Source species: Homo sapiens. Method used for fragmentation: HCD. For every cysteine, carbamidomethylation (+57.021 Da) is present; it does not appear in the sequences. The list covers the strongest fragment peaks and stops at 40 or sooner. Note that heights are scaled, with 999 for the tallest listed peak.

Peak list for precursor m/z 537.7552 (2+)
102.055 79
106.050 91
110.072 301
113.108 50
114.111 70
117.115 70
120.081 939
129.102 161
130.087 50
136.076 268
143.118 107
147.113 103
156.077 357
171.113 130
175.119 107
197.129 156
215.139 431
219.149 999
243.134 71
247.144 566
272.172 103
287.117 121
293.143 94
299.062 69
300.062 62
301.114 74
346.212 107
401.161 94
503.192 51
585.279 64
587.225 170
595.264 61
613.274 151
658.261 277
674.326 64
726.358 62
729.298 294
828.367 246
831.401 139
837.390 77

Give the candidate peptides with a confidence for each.
FVVAAGENMH, probability 0.99

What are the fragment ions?
y1 = 156.077, y2 = 287.117, y3 = 401.161, y5 = 587.225, y6 = 658.261, y7 = 729.298, y8 = 828.367, b2 = 247.144, b3 = 346.212, a2 = 219.149, int(VA-CO) = 143.118, int(VA) = 171.113, int(GEN) = 301.114, E immonium = 102.055, H immonium = 110.072, F immonium = 120.081

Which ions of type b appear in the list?
b2 and b3.

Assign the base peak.
mz=219.149; ion=a2; description=the first 2 residues (FV), charge 1+, minus CO

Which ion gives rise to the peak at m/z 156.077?
m/z 156.077 represents y1, namely the last residue (H), charge 1+.